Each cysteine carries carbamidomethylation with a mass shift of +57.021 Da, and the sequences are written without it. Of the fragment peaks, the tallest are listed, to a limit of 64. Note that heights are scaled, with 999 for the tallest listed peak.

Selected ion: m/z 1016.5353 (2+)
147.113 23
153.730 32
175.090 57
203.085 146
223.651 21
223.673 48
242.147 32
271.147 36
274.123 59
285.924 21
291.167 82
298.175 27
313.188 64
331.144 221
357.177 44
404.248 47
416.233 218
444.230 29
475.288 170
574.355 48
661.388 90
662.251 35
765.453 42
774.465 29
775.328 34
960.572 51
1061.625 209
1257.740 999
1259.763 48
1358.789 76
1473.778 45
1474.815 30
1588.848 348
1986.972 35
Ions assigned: y_1 +K 147.113; y_3 +GS 291.167; y_4 +L 404.248; y_5 +A 475.288; y_6 +V 574.355; y_7 +S 661.388; y_8 +L 774.465; y_10 +SV 960.572; y_11 +T 1061.625; y_13 +PV 1257.740; y_14 +T 1358.789; y_16 +DD 1588.848; b_2 +MA 203.085; b_3 +A 274.123; b_4 +G 331.144; b_5 +I 444.230; b_8 +DDT 775.328; a_2 175.090; a_5 416.233; TPV internal 298.175; AAGI internal 313.188; AGID internal 357.177
Match: MAAGIDDTPVTSVLSVALGSK - 99%
Modified residues: none | Molecular formula: C87H150N22O31S | Monoisotopic mass: 2031.0558 Da | Error: +0.1 ppm | Backbone bonds with an ion: 15 of 20 | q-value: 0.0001 | Protein: Coenzyme A biosynthesis bifunctional protein CoaBC (coaBC, A0A060HIT2) | Location: 115-135 | Protein's organism: Nitrososphaera viennensis | Observed mass: 2031.056 Da | Residues the ladder does not order: M1-A2, P9-V10, S12-V13, G19-S20

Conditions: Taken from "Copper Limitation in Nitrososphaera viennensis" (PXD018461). The sample is from Nitrososphaera viennensis EN76. The study examines how the soil ammonia-oxidizing archaeon Nitrososphaera viennensis responds to copper limitation induced by the chelator TETA. Transcriptomics compared copper-limited and copper-replete cultures. Proteomics covered only two copper-limited cultures harvested on day 13, with no control proteomes. Peptides were produced with trypsin as the protease. MS used: Q Exactive Plus. Where isotope peaks gave a fragment's charge, it was converted to its singly charged m/z.